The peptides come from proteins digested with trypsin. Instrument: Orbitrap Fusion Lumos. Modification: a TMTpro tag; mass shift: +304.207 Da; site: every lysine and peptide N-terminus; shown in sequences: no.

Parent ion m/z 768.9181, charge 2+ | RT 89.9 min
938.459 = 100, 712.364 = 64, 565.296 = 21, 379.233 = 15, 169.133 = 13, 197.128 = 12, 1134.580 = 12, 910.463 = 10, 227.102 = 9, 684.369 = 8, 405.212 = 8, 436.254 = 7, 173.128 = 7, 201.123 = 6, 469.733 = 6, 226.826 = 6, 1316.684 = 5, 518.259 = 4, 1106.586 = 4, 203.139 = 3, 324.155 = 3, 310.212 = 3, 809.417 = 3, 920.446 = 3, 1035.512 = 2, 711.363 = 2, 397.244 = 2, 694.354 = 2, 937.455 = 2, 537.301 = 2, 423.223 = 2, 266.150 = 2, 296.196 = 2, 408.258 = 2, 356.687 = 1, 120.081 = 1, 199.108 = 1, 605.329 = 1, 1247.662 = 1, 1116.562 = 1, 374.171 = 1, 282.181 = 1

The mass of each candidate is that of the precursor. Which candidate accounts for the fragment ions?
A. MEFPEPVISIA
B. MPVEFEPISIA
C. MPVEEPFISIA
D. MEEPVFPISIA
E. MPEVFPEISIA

A

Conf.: 99%
Ions assigned:
120.081: immonium F
169.133: internal PV-CO
173.128: internal IS-CO
197.128: internal PV
199.108: internal PE-CO
201.123: internal IS
203.139: y2
227.102: internal PE
310.212: internal PVI
324.155: internal PEP
374.171: internal EFP
397.244: internal PVIS
408.258: a1
423.223: internal PEPV
436.254: b1
537.301: a2
565.296: b2
684.369: a3
694.354: b3-H2O
712.364: b3
809.417: b4
910.463: a5
920.446: b5-H2O
938.459: b5
1035.512: b6
1106.586: a7
1116.562: b7-H2O
1134.580: b7
1247.662: b8
1316.684: b9-H2O